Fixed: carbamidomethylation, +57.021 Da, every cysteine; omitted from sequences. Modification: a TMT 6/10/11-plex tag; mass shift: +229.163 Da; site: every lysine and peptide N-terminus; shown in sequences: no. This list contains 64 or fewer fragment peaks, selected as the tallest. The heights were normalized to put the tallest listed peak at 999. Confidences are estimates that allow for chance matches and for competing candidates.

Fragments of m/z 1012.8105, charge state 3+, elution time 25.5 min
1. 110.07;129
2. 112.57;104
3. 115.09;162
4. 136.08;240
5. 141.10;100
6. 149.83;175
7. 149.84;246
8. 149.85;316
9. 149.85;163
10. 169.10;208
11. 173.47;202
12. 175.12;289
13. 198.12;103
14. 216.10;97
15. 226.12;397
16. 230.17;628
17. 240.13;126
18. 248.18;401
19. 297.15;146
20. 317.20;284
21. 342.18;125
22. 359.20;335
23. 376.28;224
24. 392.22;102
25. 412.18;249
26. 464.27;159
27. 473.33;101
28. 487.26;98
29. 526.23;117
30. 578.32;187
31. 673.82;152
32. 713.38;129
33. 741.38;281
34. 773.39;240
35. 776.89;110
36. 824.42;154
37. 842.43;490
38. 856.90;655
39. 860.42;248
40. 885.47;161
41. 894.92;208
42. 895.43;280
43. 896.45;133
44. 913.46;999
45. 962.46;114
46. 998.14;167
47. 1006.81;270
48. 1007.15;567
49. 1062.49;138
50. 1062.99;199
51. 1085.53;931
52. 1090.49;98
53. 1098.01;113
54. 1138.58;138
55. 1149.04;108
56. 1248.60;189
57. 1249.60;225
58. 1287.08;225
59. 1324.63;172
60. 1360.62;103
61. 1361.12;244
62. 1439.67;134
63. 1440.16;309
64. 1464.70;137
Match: unassigned
Measured neutral mass: 3035.410 Da

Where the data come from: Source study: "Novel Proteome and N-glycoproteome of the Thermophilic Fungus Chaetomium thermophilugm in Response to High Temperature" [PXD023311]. Species: Thermochaetoides thermophila. Experimental condition: strain: CGMCC 3.17990; material: mycelium; medium: CCM medium; time: 3 days growth; temperature: 30, 50 and 55 °C mixed in one TMT set; fraction: 2. Protease: trypsin. Mass spectrometer: Q Exactive Plus. Fragmentation method: HCD.